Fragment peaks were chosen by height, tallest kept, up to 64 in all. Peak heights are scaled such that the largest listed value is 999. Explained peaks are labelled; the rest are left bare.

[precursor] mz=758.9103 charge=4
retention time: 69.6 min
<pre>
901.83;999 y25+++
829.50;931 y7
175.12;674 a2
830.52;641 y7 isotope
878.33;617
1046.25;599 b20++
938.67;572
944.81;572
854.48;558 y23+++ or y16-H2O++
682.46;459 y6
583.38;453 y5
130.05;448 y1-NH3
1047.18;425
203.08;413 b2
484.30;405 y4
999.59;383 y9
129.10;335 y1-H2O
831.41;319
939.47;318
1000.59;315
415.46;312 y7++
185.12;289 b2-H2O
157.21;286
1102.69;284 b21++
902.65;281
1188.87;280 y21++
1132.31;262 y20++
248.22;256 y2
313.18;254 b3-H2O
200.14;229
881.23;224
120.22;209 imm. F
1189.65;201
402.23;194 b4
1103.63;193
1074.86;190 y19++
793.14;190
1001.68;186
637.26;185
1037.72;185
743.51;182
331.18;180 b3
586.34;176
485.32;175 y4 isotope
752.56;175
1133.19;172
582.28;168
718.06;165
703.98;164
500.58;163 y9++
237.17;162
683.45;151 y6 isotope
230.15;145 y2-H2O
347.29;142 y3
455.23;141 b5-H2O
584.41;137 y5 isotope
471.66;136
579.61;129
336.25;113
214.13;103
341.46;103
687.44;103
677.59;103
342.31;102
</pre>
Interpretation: TTQAAAIIDHERIALGNEEGLFVVHVTK, probability 99%
Molecular formula: C134H218N38O42
Precursor mass error: +1.0 ppm
Matched intensity: 59%
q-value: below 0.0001
Source protein: Serine/threonine-protein kinase MRCK alpha (CDC42BPA, Q5VT25)
Protein positions: 1229-1256
Taxon: Homo sapiens

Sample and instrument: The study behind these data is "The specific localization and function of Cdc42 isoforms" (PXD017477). This sample is of Homo sapiens origin. Conditions of this sample: strain: HEK; material: cell lysate; extract: GFP-Trap immunoprecipitation, on-bead trypsin/LysC digest; time: 2 days after transfection. Protein cleavage by trypsin. Instrument used: Orbitrap Fusion. Fragmentation used: HCD. Fragment m/z values are accurate only to about 0.5.